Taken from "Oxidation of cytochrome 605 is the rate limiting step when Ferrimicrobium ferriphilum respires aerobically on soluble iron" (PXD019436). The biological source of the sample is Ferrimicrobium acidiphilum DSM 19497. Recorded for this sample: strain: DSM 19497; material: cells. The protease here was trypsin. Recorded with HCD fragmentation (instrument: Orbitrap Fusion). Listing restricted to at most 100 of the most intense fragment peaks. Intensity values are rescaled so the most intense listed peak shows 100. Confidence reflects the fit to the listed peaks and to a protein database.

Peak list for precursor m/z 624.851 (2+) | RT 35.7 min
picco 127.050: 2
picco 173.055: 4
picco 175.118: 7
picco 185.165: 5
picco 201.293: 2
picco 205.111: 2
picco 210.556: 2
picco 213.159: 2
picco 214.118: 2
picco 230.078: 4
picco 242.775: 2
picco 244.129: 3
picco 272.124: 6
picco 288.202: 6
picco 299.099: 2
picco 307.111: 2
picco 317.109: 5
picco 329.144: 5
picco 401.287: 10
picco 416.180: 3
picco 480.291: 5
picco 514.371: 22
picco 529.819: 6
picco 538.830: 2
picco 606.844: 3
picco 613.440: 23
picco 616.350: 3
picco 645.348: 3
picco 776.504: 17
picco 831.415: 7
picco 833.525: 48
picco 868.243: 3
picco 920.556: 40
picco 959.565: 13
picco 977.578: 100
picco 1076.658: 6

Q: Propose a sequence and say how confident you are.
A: GDVGSGYVLLLR
Confidence in the match: 99%

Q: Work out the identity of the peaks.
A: b2 = 173.055; y1 = 175.118; internal-VL-CO = 185.165; internal-VL = 213.159; a3 = 244.129; b3 = 272.124; y2 = 288.202; b4 = 329.144; y3 = 401.287; b5 = 416.180; y9-H2O^2+ = 480.291; y4 = 514.371; y10-H2O^2+ = 529.819; y10^2+ = 538.830; y5 = 613.440; y6 = 776.504; y7 = 833.525; y8 = 920.556; y9-H2O = 959.565; y9 = 977.578

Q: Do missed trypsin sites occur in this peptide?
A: The peptide contains none.

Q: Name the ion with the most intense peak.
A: m/z 977.578 represents y9, namely the last 9 residues (GSGYVLLLR), charge 1+.

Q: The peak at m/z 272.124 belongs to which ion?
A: m/z 272.124 is labelled b3, which refers to the first 3 residues (GDV), charge 1+.